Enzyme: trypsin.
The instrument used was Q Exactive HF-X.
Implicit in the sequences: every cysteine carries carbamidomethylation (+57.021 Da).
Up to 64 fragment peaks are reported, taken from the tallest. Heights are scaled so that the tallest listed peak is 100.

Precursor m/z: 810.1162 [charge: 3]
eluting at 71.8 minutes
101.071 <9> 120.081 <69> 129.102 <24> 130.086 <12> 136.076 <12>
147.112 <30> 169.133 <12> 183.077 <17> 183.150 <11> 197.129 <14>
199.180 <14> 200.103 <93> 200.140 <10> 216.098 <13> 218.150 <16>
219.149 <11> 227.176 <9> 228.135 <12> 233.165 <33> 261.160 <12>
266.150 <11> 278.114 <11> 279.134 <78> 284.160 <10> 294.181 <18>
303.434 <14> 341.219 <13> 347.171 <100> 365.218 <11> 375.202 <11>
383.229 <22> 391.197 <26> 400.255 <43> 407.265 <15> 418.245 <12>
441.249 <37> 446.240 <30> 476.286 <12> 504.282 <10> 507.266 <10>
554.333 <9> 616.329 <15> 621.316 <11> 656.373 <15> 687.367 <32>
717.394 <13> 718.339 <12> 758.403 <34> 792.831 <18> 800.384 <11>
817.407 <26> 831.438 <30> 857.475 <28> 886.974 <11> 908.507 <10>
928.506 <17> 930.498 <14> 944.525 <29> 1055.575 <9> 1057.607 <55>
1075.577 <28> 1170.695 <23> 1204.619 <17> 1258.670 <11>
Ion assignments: y1 +K = 147.112; y2 +F = 294.181; y3 +F = 441.249; y4 +I = 554.333; y5 +Y = 717.394; y6 +N = 831.438; y7 +L = 944.525; y8 +L = 1057.607; y9 +I = 1170.695; b2 +LF = 261.160; b3 +N = 375.202; b6 +DLD = 718.339; b7 +V = 817.407; b8 +L = 930.498; b11 +TNL = 1258.670; y1-H2O = 129.102; y1-NH3 = 130.086; b7-NH3 = 800.384; a2 = 233.165; internal NLI = 341.219; internal LNY = 391.197; internal LLNY = 504.282; imm F = 120.081; imm Y = 136.076
Match: LFNDLDVLTNLILLNYIFFK, high, 90%
Calculated mass: 2427.3454 Da
Share of listed intensity explained: 38%
Bond coverage: 14 of 19
Order not fixed by the main ion series: L1-F2, D4-D6, T9-L11